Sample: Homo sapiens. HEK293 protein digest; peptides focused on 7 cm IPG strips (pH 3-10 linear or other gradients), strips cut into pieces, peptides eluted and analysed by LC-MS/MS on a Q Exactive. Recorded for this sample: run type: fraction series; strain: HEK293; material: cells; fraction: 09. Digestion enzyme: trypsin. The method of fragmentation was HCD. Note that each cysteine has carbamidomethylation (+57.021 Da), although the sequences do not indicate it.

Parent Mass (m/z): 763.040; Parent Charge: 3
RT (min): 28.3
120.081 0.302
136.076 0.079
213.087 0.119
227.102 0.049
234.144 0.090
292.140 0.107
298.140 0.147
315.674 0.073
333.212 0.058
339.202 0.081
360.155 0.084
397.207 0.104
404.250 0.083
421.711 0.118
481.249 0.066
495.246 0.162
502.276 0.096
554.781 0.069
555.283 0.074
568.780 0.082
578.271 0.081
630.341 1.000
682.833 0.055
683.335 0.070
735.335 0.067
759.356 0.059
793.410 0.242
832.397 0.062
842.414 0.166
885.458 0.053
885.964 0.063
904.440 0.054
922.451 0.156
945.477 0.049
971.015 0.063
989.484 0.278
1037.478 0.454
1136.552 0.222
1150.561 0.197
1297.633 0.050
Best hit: PGHPLQPDFFLDEYPEAVSK picked at isotope +1 [fairly high, 90%]
Formula: C107H152N24O32
Calculated monoisotopic mass: 2285.1004 Da
Protein: Hydroxysteroid dehydrogenase-like protein 2 (HSDL2, Q6YN16)
Protein positions: 264-283
Organism: Homo sapiens
Precursor neutral mass: 2286.098 Da (M+1 peak)
Order not fixed by the main ion series: P1-H3, P4-L5, P7-D8, Y14-E16, S19-K20
Fragment matches: b6 630.341, y9 1037.478, immonium F 120.081, b9 989.484, y7 793.410, b10 1136.552, y10 1150.561, b8 842.414, b9++ 495.246, y8 922.451, int PEA 298.140, int PD 213.087, b8++ 421.711, b3 292.140, y7++ 397.207, b5 502.276, y2 234.144, int PDF 360.155, y4 404.250, b10++ 568.780, int PLQ 339.202, immonium Y 136.076, b6++ 315.674, b12++ M+1 683.335, int PDFFLD 735.335, y3 333.212, b12++ 682.833, y8-H2O 904.440, y11 1297.633, int PE 227.102